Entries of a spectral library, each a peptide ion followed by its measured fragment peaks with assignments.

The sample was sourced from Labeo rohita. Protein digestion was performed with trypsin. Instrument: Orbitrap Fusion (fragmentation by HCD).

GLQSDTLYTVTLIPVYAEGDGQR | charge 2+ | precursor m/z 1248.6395
121.27(286)
173.46(243)
173.48(2554)
299.17(356) = b3
360.20(1759) = y3
483.22(248) = b5-H2O
510.22(244)
532.24(742) = y5
584.26(305) = b6-H2O
592.29(338)
602.27(625) = b6
697.35(775) = b7-H2O
701.35(363) = y13-NH3^2
715.35(720) = b7
732.33(500) = y7
860.41(413) = b8-H2O
878.41(559) = b8
879.44(453)
895.39(456) = y8
917.35(312)
961.46(499) = b9-H2O
979.47(359) = b9
1060.53(551) = b10-H2O
1074.49(336) = y10-NH3
1091.50(10000) = y10
1161.57(345) = b11-H2O
1204.58(2908) = y11
1256.64(267)
1274.66(251) = b12-H2O
1275.64(282) = b12-NH3
1317.66(1070) = y12
1353.61(272)
1418.71(2761) = y13
1517.78(1044) = y14
1581.74(279)
1583.71(297)
1618.83(1141) = y15
1619.83(1367) = y15+i
1781.90(671) = y16
1782.89(893) = y16+i
Confidence in the match: 0.99

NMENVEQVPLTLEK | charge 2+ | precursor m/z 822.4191
102.05(727) = imm(E)
110.07(667)
120.08(2656)
129.10(4138) = y1-H2O
136.07(1835)
147.11(901) = y1
157.10(1166)
165.10(661)
169.13(536)
170.09(1781)
173.47(10000)
173.49(2246)
175.12(923)
185.09(905)
201.12(838)
215.14(562)
218.09(1455) = a2
244.09(908)
246.09(1803) = b2
296.12(665)
314.13(1017)
343.16(539) = int ENV
375.13(1282) = b3
383.16(582)
401.17(750)
472.15(684) = b4-NH3
489.18(718) = b4
588.23(677) = b5
700.42(5464) = y6
719.36(523)
799.49(714) = y7
875.40(552)
965.92(657)
974.46(588)
1038.54(635)
1056.58(2328) = y9
1072.52(540)
1155.63(996)
1269.69(1023) = y11
1270.67(601)
Confidence in the match: 0.99